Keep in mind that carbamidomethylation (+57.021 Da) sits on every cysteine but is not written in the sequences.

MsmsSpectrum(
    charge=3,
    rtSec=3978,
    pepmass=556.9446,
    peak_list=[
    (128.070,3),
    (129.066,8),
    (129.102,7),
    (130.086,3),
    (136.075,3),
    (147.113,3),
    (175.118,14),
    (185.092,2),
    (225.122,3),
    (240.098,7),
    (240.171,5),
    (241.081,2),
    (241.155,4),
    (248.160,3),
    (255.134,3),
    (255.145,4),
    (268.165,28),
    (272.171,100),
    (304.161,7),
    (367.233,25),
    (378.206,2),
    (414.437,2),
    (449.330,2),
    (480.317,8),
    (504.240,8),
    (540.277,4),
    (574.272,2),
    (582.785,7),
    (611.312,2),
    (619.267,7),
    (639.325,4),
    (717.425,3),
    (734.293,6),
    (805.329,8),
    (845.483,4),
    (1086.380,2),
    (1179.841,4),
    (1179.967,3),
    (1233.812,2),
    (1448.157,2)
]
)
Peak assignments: 175.118 is y1, 240.171 is a2, 268.165 is b2, 304.161 is y2, 367.233 is b3, 480.317 is b4, 504.240 is y4, 619.267 is y5, 734.293 is y6, 805.329 is y7
Ranking:
#1 [+26.0157]-IQVLQQQADDAEER - fairly confident
Precursor error: +0.3 ppm
Share of listed intensity explained: 36%
Bonds covered: 9 of 13
Order taken from the database: I1-Q2, A11-E12

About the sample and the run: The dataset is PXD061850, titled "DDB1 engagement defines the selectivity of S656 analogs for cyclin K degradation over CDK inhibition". The analysed material came from Homo sapiens. Conditions of this sample: strain: OCI-AML5; material: cells. The digest was prepared with trypsin. The peptide ions were fragmented by HCD; the mass spectrometer was Q Exactive HF.